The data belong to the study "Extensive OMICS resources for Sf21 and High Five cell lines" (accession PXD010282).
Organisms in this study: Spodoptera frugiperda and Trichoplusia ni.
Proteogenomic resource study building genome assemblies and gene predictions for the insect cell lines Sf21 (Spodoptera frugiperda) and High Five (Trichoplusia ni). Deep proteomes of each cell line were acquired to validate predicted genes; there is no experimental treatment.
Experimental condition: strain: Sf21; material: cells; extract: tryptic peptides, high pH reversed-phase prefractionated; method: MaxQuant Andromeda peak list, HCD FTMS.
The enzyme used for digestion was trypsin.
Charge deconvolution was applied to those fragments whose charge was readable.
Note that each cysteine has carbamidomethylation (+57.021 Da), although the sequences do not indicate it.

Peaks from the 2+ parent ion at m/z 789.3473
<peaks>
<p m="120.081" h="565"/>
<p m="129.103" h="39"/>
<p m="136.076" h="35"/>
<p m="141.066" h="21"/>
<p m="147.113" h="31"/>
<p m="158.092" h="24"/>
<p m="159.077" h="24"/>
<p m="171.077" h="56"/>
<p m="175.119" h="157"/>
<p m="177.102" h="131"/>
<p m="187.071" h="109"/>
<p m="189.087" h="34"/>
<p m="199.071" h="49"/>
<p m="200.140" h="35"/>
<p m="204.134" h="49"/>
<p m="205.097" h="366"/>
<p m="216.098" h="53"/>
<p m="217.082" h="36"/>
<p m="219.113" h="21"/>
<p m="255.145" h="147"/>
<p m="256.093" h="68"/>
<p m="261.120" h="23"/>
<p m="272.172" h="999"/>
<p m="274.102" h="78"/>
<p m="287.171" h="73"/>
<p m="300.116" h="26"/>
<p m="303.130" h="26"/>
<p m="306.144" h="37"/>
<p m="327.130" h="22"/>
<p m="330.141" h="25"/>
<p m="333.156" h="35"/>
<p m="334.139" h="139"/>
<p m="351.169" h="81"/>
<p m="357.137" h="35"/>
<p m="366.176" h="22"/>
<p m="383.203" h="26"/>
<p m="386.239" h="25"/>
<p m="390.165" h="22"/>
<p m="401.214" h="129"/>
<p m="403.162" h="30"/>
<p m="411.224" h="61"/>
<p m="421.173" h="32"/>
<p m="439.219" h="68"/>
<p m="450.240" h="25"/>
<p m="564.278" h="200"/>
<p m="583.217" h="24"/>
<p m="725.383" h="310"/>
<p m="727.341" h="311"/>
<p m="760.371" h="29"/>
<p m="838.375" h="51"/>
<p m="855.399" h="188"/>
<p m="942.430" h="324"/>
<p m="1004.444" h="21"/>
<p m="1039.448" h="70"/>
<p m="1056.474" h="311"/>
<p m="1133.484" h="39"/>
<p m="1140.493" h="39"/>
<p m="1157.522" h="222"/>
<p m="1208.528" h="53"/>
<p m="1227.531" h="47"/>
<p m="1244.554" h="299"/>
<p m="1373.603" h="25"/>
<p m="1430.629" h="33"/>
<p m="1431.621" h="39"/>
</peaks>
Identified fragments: y1 at 175.119, y2 at 272.172, y3 at 401.214, y4 at 564.278, y5 at 727.341, y6 at 855.399, y7 at 942.430, y8 at 1056.474, y9 at 1157.522, y10 at 1244.554, y11 at 1373.603, y12 at 1430.629, b2 at 205.097, b3 at 334.139, b4 at 421.173, y1-17 at 158.092, y2-17 at 255.145, y3-18 at 383.203, y6-17 at 838.375, y8-17 at 1039.448, y9-17 at 1140.493, y10-17 at 1227.531, b4-18 at 403.162, a2 at 177.102, a3 at 306.144, internal GE-28 at 159.077, internal ST-18 at 171.077, internal GE at 187.071, internal ST at 189.087, internal ES-18 at 199.071, internal TN at 216.098, internal ES at 217.082, internal GES-18 at 256.093, internal GES at 274.102, internal STN at 303.130, internal NSQ at 330.141, internal YEP at 390.165, F immonium at 120.081, Y immonium at 136.076, y12 13C at 1431.621
Peptide: FGESTNSQYYEPR [0.99]
Formula: C69H96N18O25; Monoisotopic mass: 1576.6794 Da; Precursor error: +0.4 ppm; Bonds covered: 12 of 12; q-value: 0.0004; Observed mass: 1576.680 Da; Order not fixed by the main ion series: none